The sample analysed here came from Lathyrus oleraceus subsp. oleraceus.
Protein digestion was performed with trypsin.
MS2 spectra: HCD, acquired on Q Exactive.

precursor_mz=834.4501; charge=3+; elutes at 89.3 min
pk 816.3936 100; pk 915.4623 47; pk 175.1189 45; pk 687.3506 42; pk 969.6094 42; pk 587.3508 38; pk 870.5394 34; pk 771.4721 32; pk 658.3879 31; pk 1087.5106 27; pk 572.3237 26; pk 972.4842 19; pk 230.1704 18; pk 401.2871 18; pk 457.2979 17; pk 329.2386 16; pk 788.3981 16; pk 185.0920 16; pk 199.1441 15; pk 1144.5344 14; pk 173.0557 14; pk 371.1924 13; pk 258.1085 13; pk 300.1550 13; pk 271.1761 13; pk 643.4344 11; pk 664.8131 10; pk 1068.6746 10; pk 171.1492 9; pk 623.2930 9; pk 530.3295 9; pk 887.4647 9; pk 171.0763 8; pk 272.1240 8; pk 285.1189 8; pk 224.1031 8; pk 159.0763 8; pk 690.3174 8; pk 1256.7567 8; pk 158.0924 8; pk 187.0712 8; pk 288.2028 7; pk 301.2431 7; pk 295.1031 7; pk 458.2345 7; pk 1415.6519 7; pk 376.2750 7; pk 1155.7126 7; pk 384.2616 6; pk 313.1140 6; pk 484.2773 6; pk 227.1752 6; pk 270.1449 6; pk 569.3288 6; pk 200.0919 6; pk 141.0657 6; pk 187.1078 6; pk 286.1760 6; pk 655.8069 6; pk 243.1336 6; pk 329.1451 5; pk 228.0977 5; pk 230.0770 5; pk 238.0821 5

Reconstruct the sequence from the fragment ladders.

Precursor m/z 834.4501, charge 3+, neutral mass 2500.328 Da.

Here is the y series, read from the C-terminus and starting from water plus a proton (19.018):
y1 175.1189: +156.1011 = R
y2 288.2028: +113.0839 = L/I
y3 401.2871: +113.0843 = L/I
y4 530.3295: +129.0424 = E
y5 587.3508: +57.0213 = G
y6 658.3879: +71.0371 = A
y7 771.4721: +113.0842 = L/I
y8 870.5394: +99.0673 = V
y9 969.6094: +99.0700 = V
y10 1068.6746: +99.0652 = V
y11 1155.7126: +87.0380 = S
y12 1256.7567: +101.0441 = T
MH+ - last y ion: 1244.58 = a stretch of undetermined residues

Series: b; read from: N-terminus; start: a proton (1.007):
b1 329.2386: +328.2313 = V with the terminal +229.16
b2 457.2979: +128.0593 = Q
b3 572.3237: +115.0258 = D
b4 687.3506: +115.0269 = D
b5 816.3936: +129.0430 = E
b6 915.4623: +99.0687 = V
b7 972.4842: +57.0219 = G
b8 1087.5106: +115.0264 = D
b9 1144.5344: +57.0238 = G

The complement of y 1256.7567 lies 101.05 from b 1144.5344: T

The peptide that matches is (+229.16)-VQDDEVGDGTTSVVVLAGELLR, with a calculated mass of 2500.322 Da. The masses do not tell L from I, so that choice is not read from the ladders.

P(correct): 99%
Fragment annotation: 175.1189 y1; 288.2028 y2; 401.2871 y3; 530.3295 y4; 587.3508 y5; 658.3879 y6; 771.4721 y7; 870.5394 y8; 969.6094 y9; 1068.6746 y10; 1155.7126 y11; 1256.7567 y12; 329.2386 b1; 457.2979 b2; 572.3237 b3; 687.3506 b4; 816.3936 b5; 915.4623 b6; 972.4842 b7; 1087.5106 b8; 1144.5344 b9; 158.0924 y1-NH3; 271.1761 y2-NH3; 384.2616 y3-NH3; 1415.6519 b12-H2O; 301.2431 a1; 788.3981 a5; 887.4647 a6; 141.0657 internal GT-H2O; 159.0763 internal GT; 171.1492 internal VV-CO; 173.0557 internal GD; 187.0712 internal GE; 187.1078 internal SV; 199.1441 internal VV; 227.1752 internal LL; 230.0770 internal GDG; 243.1336 internal EL; 258.1085 internal AGE; 272.1240 internal VGD; 286.1760 internal SVV; 300.1550 internal GEL; 329.1451 internal VGDG; 371.1924 internal LAGE; 230.1704 whole tag